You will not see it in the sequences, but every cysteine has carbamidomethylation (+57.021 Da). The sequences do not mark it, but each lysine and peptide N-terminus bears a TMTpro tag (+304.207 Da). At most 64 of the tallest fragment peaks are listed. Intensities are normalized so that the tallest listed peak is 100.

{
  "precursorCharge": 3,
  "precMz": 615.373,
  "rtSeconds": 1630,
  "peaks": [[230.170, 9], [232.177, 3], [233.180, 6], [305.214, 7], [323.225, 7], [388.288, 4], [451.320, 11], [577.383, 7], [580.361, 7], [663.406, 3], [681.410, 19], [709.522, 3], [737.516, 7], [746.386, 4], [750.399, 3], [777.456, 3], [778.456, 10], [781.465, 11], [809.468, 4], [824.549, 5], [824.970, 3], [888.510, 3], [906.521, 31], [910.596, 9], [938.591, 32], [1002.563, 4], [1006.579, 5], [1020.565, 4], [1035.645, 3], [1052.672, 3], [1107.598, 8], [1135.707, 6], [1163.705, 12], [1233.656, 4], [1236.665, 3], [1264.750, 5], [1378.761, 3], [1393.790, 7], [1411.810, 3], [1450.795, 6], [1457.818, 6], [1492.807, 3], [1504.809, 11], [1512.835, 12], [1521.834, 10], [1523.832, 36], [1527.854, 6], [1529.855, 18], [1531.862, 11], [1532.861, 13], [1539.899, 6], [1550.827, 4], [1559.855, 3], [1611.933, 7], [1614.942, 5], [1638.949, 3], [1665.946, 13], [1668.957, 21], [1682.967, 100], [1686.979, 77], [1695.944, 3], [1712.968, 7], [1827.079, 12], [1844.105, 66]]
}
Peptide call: KSNPQTEK (0.99)
PTMs: only the fixed ones
Monoisotopic mass: 1843.0985 Da
Intensity explained: 35%
Cleavages seen: 7 of 7
From protein: Anoctamin (Ano4, A0A0G2K0I0)
Residues: 326-333
Species: Rattus norvegicus
Residues whose order the peaks leave open: none
Assigned peaks:
m/z 305.214: tag ion
m/z 451.320: y1
m/z 580.361: y2
m/z 663.406: y3-18
m/z 681.410: y3
m/z 709.522: a1
m/z 737.516: b1
m/z 809.468: y4
m/z 824.549: b2
m/z 888.510: y5-18
m/z 906.521: y5
m/z 910.596: a3
m/z 938.591: b3
m/z 1002.563: y6-18
m/z 1020.565: y6
m/z 1035.645: b4
m/z 1107.598: y7
m/z 1135.707: a5
m/z 1163.705: b5
m/z 1264.750: b6
m/z 1393.790: b7
m/z 1844.105: precursor

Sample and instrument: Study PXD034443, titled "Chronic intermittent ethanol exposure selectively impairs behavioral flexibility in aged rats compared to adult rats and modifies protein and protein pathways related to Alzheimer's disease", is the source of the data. The sample analysed here came from Rattus norvegicus. Sample conditions: material: hippocampus; time: aged (70 weeks old at start); tmt mix: ethanol gavage and water gavage rats; fraction: 10. The digest was prepared with trypsin. For these measurements the instrument was Q Exactive HF.